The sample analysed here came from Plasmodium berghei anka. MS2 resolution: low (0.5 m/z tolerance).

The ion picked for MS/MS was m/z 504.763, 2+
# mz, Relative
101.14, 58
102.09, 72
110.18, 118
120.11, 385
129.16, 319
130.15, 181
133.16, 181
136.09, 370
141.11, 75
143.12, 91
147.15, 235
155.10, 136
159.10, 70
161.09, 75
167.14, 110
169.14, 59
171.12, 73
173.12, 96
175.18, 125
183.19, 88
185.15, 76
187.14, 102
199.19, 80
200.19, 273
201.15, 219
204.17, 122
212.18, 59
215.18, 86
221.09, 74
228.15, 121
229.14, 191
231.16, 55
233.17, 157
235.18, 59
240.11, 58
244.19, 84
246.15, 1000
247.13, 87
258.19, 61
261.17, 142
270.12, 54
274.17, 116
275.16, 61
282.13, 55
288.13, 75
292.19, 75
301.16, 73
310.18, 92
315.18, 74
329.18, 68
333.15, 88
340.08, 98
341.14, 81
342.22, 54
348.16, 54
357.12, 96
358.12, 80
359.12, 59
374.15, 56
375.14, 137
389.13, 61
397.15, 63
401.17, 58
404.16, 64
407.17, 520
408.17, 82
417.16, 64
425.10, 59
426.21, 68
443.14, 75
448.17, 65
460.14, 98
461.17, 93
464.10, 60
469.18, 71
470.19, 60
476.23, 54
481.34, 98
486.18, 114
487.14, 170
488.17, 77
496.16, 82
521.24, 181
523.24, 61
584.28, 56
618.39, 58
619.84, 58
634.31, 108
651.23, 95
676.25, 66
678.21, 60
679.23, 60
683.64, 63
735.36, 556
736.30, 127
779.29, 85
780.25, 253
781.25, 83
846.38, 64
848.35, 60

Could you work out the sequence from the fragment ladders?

The precursor's neutral mass is 1007.511 Da, given m/z 504.763 and charge 2+.

y series, read from the C-terminus, beginning at water plus a proton (19.018):
y1 147.15: +128.13 = K/Q
y2 310.18: +163.03 = Y
y3 407.17: +96.99 = P
y4 521.24: +114.07 = N
y5 634.31: +113.07 = L/I
y6 735.36: +101.05 = T
Final y -> MH+: 273.16 = maybe C(+57.02) + L/I, or S + W; order not shown

Series: b; read from: N-terminus; start: a proton (1.007):
b2 274.17: +273.16 = maybe C(+57.02) + L/I, or S + W; order not shown
b3 375.14: +100.97 = T

Putting the steps together: <273.16>TLNPY(K/Q). This is not a full sequence. Read L as L or I.

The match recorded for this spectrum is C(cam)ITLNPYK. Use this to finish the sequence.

The gap of 273.16 is C(cam)I, calculated 273.115.
Its calculated mass is 1007.511 Da, and the precursor gives 1007.511.

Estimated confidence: secure, 99%
Annotated peaks: 129.16 y1-H2O+ | 136.09 Y immonium | 147.15 y1+ | 246.15 a2+ | 261.17 y4++ | 274.17 b2+ | 292.19 y2-H2O+ | 310.18 y2+ | 357.12 b3-H2O+ | 375.14 b3+ | 407.17 y3+ | 408.17 y3+ isotope | 521.24 y4+ | 584.28 b5-H2O+ | 634.31 y5+ | 735.36 y6+ | 736.30 y6+ isotope